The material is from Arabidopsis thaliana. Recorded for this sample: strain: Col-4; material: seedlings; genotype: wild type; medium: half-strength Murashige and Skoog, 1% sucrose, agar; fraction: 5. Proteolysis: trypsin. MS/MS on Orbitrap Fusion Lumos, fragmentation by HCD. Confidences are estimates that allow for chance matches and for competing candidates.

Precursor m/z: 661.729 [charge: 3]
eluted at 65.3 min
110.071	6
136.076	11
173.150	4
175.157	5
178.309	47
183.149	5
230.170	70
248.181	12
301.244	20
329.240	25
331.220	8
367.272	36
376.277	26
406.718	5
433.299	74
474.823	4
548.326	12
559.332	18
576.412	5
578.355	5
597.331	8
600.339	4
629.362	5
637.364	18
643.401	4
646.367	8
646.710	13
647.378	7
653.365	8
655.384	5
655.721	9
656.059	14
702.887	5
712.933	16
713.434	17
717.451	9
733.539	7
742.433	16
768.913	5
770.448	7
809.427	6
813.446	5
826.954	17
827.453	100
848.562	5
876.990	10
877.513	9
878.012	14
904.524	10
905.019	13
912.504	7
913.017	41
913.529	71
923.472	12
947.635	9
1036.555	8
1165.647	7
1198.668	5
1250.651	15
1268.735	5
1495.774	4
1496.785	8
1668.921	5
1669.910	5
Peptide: (tmt)-TLDSYNIVDK(tmt)K(tmt) (confidence 0.99)
PTMs: a TMT 6/10/11-plex tag on the N-terminus, a TMT 6/10/11-plex tag on K10 and a TMT 6/10/11-plex tag on K11 | Elemental formula: C81[13C]12H154N17[15N]3O26 | Intensity explained: 30% | Backbone bonds with an ion: 10 of 10 | Neutral mass: 1982.165 Da
Assigned peaks: {"y1": 376.277, "y2": 733.539, "y2^2+": 367.272, "y3": 848.562, "y4": 947.635, "y8^2+": 712.933, "y9^2+": 770.448, "b1": 331.220, "b3": 559.332, "b4": 646.367, "b5": 809.427, "b6": 923.472, "b7": 1036.555, "b9": 1250.651, "precursor-NH3^3+": 656.059, "Imm-Y": 136.076, "intact tag": 230.170, "y8^2+ isotope": 713.434}